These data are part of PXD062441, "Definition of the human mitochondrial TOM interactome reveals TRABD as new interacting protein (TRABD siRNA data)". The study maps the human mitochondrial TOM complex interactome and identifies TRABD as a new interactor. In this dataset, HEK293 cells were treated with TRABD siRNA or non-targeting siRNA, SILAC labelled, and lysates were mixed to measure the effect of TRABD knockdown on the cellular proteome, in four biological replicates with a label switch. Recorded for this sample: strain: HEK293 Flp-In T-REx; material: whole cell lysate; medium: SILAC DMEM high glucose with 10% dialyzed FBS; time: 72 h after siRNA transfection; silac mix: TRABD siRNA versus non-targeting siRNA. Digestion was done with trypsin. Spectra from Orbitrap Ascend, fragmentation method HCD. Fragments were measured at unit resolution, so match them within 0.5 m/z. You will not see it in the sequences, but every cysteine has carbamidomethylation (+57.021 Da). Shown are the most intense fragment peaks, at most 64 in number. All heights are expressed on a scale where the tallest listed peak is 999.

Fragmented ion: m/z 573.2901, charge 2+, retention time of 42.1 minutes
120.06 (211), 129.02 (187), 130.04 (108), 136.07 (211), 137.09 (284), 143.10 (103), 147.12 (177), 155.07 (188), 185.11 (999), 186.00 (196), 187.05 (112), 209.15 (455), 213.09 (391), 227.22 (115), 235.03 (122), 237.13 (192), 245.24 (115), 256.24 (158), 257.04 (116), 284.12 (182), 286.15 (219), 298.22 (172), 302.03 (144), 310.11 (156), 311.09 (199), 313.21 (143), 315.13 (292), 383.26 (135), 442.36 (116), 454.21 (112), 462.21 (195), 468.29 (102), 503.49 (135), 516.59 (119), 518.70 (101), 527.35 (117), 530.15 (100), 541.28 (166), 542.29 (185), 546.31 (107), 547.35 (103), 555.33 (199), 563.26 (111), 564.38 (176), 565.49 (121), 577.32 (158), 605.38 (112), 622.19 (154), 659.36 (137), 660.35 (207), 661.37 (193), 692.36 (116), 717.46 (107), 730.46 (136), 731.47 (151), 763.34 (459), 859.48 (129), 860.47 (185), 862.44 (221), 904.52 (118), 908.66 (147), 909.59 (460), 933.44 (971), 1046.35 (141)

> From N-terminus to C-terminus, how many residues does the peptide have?
10 amino acid residues.

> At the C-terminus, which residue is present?
Lysine (K)

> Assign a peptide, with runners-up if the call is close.
VIAVADDFCK[Label:13C(6)15N(2)] [near certain]

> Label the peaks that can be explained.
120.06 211 F immonium
129.02 187 unknown
130.04 108 unknown
136.07 211 unknown
137.09 284 y_1-H2O+
143.10 103 unknown
147.12 177 unknown
155.07 188 y_1+
185.11 999 a_2+
186.00 196 unknown
187.05 112 unknown
209.15 455 unknown
213.09 391 b_2+
227.22 115 unknown
235.03 122 unknown
237.13 192 unknown
245.24 115 unknown
256.24 158 a_3+
257.04 116 unknown
284.12 182 b_3+
286.15 219 unknown
298.22 172 unknown
302.03 144 unknown
310.11 156 unknown
311.09 199 unknown
313.21 143 unknown
315.13 292 y_2+
383.26 135 b_4+
442.36 116 unknown
454.21 112 b_5+
462.21 195 y_3+
468.29 102 unknown
503.49 135 unknown
516.59 119 unknown
518.70 101 unknown
527.35 117 unknown
530.15 100 unknown
541.28 166 unknown
542.29 185 unknown
546.31 107 unknown
547.35 103 unknown
555.33 199 unknown
563.26 111 unknown
564.38 176 parent-H2O++
565.49 121 unknown
577.32 158 y_4+
605.38 112 unknown
622.19 154 unknown
659.36 137 unknown
660.35 207 unknown
661.37 193 unknown
692.36 116 y_5+
717.46 107 unknown
730.46 136 unknown
731.47 151 unknown
763.34 459 y_6+
859.48 129 unknown
860.47 185 unknown
862.44 221 y_7+
904.52 118 unknown
908.66 147 unknown
909.59 460 unknown
933.44 971 y_8+
1046.35 141 y_9+

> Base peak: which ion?
m/z 185.11 is identified as a_2+, representing the first 2 residues (VI), charge 1+, minus CO.

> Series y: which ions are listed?
y1, y2, y3, y4, y5, y6, y7, y8 and y9.

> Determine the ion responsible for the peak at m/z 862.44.
m/z: 862.44 | Ion: y_7+ | Description: the last 7 residues (VADDFCK), charge 1+